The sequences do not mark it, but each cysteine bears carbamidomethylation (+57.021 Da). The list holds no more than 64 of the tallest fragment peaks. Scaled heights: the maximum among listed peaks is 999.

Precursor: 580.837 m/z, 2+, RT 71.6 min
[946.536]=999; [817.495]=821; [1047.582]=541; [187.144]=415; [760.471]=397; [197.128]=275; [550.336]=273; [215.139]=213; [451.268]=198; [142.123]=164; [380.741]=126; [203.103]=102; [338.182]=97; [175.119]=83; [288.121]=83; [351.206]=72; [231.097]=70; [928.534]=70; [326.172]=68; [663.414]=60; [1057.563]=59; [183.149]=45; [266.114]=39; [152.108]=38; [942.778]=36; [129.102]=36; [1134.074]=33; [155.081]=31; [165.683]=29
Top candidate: ITEGPIVIYR
Estimated confidence: high, 99%
PTMs: none
Formula: C54H89N13O15
Bond coverage: 9 of 9
Protein's organism: Ramazzottius varieornatus
Peaks accounted for:
- 946.54: y8
- 817.50: y7
- 1047.58: y9
- 187.14: a2
- 760.47: y6
- 197.13: b2-H2O
- 550.34: y4
- 215.14: b2
- 451.27: y3
- 380.74: y6 2+
- 203.10: int(TE-CO)
- 338.18: y2
- 175.12: y1
- 288.12: int(TEG)
- 231.10: int(TE)
- 928.53: y8-H2O
- 326.17: b3-H2O
- 663.41: y5
- 155.08: int(GP)

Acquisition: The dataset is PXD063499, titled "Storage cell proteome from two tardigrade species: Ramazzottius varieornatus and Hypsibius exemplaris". Species listed for the study: Ramazzottius varieornatus and Hypsibius exemplaris. Experimental condition: material: storage cells; treatment: starved 48 h. The proteins underwent trypsin digestion. Fragmentation was carried out by HCD, with Orbitrap Exploris 480 as the instrument.